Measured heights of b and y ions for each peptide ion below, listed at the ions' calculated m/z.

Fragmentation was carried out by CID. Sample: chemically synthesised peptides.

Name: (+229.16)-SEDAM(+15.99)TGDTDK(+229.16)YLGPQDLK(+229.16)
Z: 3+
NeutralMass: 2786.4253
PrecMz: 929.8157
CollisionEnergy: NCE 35
317.20 20 b1; 376.28 90 y1; 446.24 50 b2; 489.36 450 y2; 561.27 390 b3; 604.39 50 y3; 632.31 50 b4; 732.45 20 y4
760.47 1000 y9^2; 779.34 20 b5; 813.39 70 b11^2; 817.98 50 y10^2; 829.50 160 y5; 868.50 330 y11^2; 880.39 40 b6; 886.52 380 y6
894.92 110 b12^2; 937.41 30 b7; 951.46 200 b13^2; 954.53 100 y13^2; 979.97 140 b14^2; 999.60 120 y7; 1005.05 80 y14^2; 1052.44 160 b8
1078.57 20 y15^2; 1092.53 30 b16^2; 1114.09 270 y16^2; 1150.04 400 b17^2; 1153.49 10 b9; 1162.67 80 y8; 1171.60 40 y17^2; 1206.59 80 b18^2
1236.12 10 y18^2; 1268.52 160 b10

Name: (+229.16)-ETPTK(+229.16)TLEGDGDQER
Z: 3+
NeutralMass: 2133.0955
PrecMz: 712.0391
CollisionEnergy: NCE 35
359.21 108 b1; 432.22 392 y3; 460.26 68 b2; 508.31 95 b5^2; 558.84 122 b6^2; 560.25 14 y10^2; 604.27 622 y5; 615.38 203 b7^2
658.36 41 b4; 679.90 473 b8^2; 719.30 27 y6; 738.88 27 y11^2; 765.92 1000 b10^2; 776.32 176 y7; 794.44 81 b11^2; 837.93 162 y13^2
851.95 905 b12^2; 888.45 176 y14^2; 905.36 81 y8; 915.98 108 b13^2; 980.50 297 b14^2; 1018.44 27 y9; 1119.49 54 y10

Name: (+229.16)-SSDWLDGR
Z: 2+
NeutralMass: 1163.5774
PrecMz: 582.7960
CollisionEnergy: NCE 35
175.12 10 y1; 232.14 570 y2; 317.20 10 b1; 347.17 10 y3; 404.23 10 b2; 519.26 710 b3; 646.33 550 y5; 705.34 60 b4
818.42 90 b5; 848.39 20 y7; 933.45 1000 b6; 990.47 40 b7

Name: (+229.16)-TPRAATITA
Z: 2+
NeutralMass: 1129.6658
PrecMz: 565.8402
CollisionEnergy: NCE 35
191.10 140 y2; 304.19 30 y3; 328.21 40 b4^2; 331.22 270 b1; 352.21 10 y7^2; 363.73 70 b5^2; 400.73 70 y8^2; 405.23 80 y4
414.25 310 b6^2; 470.79 470 b7^2; 476.27 20 y5; 521.32 1000 b8^2; 547.31 20 y6; 584.37 40 b3; 655.41 10 b4; 703.41 10 y7
726.45 40 b5; 800.46 650 y8; 827.49 120 b6; 940.58 300 b7; 1041.63 10 b8

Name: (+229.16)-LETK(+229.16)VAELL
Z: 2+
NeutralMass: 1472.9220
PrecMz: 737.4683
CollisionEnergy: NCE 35
343.25 40 b1; 451.30 30 y6^2; 465.80 80 b4^2; 472.30 70 b2; 515.34 150 b5^2; 550.86 240 b6^2; 573.34 20 b3; 615.38 1000 b7^2
671.92 610 b8^2; 901.59 30 y6; 930.60 10 b4; 1002.64 80 y7; 1029.67 20 b5; 1100.71 10 b6; 1131.68 70 y8

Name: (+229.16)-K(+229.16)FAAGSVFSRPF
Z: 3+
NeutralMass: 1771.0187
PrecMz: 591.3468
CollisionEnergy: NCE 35
263.14 262 y2; 294.22 262 b1^2; 367.75 405 b2^2; 403.27 881 b3^2; 419.24 24 y3; 438.79 381 b4^2; 467.30 357 b5^2; 484.25 24 y9^2
506.27 119 y4; 510.82 1000 b6^2; 560.35 952 b7^2; 633.88 667 b8^2; 653.34 333 y5; 677.40 548 b9^2; 734.50 143 b2; 752.41 143 y6
755.45 95 b10^2; 805.53 24 b3; 839.44 95 y7; 876.57 24 b4; 896.46 357 y8; 967.50 333 y9; 1020.62 24 b6; 1038.54 143 y10
1185.61 143 y11

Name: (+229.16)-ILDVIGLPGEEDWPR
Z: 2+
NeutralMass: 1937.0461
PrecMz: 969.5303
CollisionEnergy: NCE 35
343.25 120 b1; 456.34 110 b2; 458.25 540 y3; 571.37 1000 b3; 573.28 80 y4; 670.43 420 b4; 702.32 110 y5; 783.52 400 b5
831.36 10 y6; 840.54 540 b6; 888.38 40 y7; 953.62 500 b7; 985.44 730 y8; 1050.68 10 b8; 1098.52 100 y9; 1107.70 10 b9
1155.54 600 y10; 1236.74 60 b10; 1268.63 320 y11; 1365.78 40 b11; 1367.70 480 y12; 1480.81 350 b12; 1482.72 150 y13; 1595.81 170 y14
1666.89 40 b13

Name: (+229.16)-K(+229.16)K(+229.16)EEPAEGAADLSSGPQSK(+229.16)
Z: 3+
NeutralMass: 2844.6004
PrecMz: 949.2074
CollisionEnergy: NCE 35
376.28 30 y1; 463.31 60 y2; 537.37 130 b3^2; 574.31 10 y9^2; 587.43 40 b1; 591.37 20 y3; 601.89 250 b4^2; 650.42 20 b5^2
673.86 10 y12^2; 685.93 100 b6^2; 688.42 160 y4; 745.44 160 y5; 750.46 290 b7^2; 778.97 80 b8^2; 814.48 210 b9^2; 822.43 20 y15^2
832.47 210 y6; 850.00 170 b10^2; 886.95 30 y16^2; 907.52 1000 b11^2; 919.50 240 y7; 964.06 150 b12^2; 1007.57 140 b13^2; 1032.59 290 y8
1051.09 60 b14^2; 1073.73 20 b3; 1079.60 160 b15^2; 1128.13 30 b16^2; 1130.10 30 y18^2; 1147.62 100 y9; 1192.16 50 b17^2; 1202.77 70 b4
1218.65 70 y10; 1235.67 30 b18^2; 1289.69 20 y11; 1299.82 10 b5; 1346.71 200 y12; 1370.86 10 b6; 1475.75 10 y13; 1499.90 20 b7
1643.84 70 y15; 1772.89 20 y16; 1814.03 20 b11; 1927.11 10 b12

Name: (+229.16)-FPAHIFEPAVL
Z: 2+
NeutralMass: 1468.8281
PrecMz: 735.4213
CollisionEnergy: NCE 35
231.17 20 y2; 377.24 60 b1; 398.24 30 b5^2; 399.26 190 y4; 471.77 50 b6^2; 528.30 20 y5; 536.29 350 b7^2; 545.33 30 b3
547.31 10 y10^2; 584.82 130 b8^2; 620.34 600 b9^2; 669.87 1000 b10^2; 675.37 40 y6; 682.39 60 b4; 795.47 110 b5; 942.54 100 b6
1071.58 450 b7; 1093.60 60 y10; 1239.67 20 b9

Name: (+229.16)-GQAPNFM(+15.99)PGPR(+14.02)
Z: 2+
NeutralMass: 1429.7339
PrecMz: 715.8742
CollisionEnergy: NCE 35
286.19 40 y2; 287.19 210 b1; 343.21 20 y3; 367.69 50 y6^2; 415.25 730 b2; 424.71 100 y7^2; 440.26 550 y4; 473.23 20 y8^2
486.29 1000 b3; 583.34 30 b4; 587.30 60 y5; 697.38 210 b5; 734.37 40 y6; 844.45 460 b6; 848.41 20 y7; 945.46 550 y8
991.49 760 b7; 1016.50 200 y9; 1144.56 60 y10; 1145.56 150 b9; 1242.61 30 b10

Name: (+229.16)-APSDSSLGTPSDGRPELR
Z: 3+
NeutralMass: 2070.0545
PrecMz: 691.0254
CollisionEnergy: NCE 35
288.20 594 y2; 301.21 188 b1; 335.70 14 y5^2; 364.21 1000 y6^2; 421.73 43 y7^2; 485.29 29 b3; 514.30 391 y4; 564.29 29 y10^2
592.80 43 y11^2; 600.32 594 b4; 649.35 43 y12^2; 670.40 43 y5; 727.42 246 y6; 736.38 971 y14^2; 774.38 116 b6; 779.39 246 b14^2
793.89 29 y15^2; 827.92 58 b15^2; 837.41 14 y16^2; 885.93 739 y17^2; 887.47 72 b7; 892.44 957 b16^2; 944.49 58 b8; 948.98 188 b17^2
1026.53 29 y9; 1045.54 101 b9; 1184.60 29 y11; 1344.65 304 b12

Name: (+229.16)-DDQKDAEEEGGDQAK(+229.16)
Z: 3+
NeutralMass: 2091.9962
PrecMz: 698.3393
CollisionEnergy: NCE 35
345.20 90 b1; 345.70 30 y4^2; 358.69 50 b4^2; 374.21 10 y5^2; 376.28 600 y1; 402.72 20 y6^2; 416.21 100 b5^2; 447.31 690 y2
451.72 70 b6^2; 460.22 520 b2; 467.25 20 y7^2; 516.25 130 b7^2; 531.77 80 y8^2; 575.37 670 y3; 580.77 230 b8^2; 588.28 330 b3
596.29 40 y9^2; 631.81 90 y10^2; 645.29 410 b9^2; 673.80 120 b10^2; 690.40 500 y4; 716.38 120 b4; 747.42 280 y5; 753.37 40 y12^2
759.82 1000 b12^2; 804.44 640 y6; 817.40 230 y13^2; 823.85 220 b13^2; 831.40 130 b5; 859.37 180 b14^2; 874.91 60 y14^2; 902.44 60 b6
933.48 220 y7; 1031.48 50 b7; 1062.53 90 y8; 1160.53 40 b8; 1191.57 30 y9

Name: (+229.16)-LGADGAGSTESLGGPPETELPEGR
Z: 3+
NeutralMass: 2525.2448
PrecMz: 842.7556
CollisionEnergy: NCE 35
343.25 49 b1; 400.28 557 b2; 401.21 82 y7^2; 458.24 524 y4; 471.31 66 b3; 514.26 49 y9^2; 562.78 377 y10^2; 571.32 229 y5
586.34 49 b4; 591.29 213 y11^2; 619.80 148 y12^2; 643.36 49 b5; 676.35 66 y13^2; 700.36 164 y6; 714.40 49 b6; 719.86 246 y14^2
771.42 295 b7; 784.38 49 y15^2; 801.41 213 y7; 858.45 115 b8; 906.93 82 y18^2; 930.45 115 y8; 942.45 82 y19^2; 970.96 66 y20^2
1027.51 246 y9; 1028.48 82 y21^2; 1064.00 1000 y22^2; 1088.54 131 b10; 1092.51 98 y23^2; 1124.56 197 y10; 1175.57 197 b11; 1181.58 82 y11
1238.60 197 y12; 1288.66 229 b12; 1345.68 148 b13; 1402.70 262 b14; 1438.72 33 y14

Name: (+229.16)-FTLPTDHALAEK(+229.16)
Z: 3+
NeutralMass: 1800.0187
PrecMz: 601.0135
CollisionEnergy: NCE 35
376.28 240 y1; 377.24 60 b1; 449.27 70 y6^2; 478.29 30 b2; 505.32 470 y2; 506.78 80 y7^2; 521.28 730 b7^2; 556.80 1000 b8^2
557.31 830 y8^2; 576.36 830 y3; 591.37 90 b3; 605.84 40 y9^2; 613.34 450 b9^2; 648.86 310 b10^2; 662.38 10 y10^2; 688.42 70 b4
689.44 930 y4; 713.38 250 b11^2; 760.48 390 y5; 789.47 70 b5; 897.54 10 y6; 904.50 520 b6; 1041.56 20 b7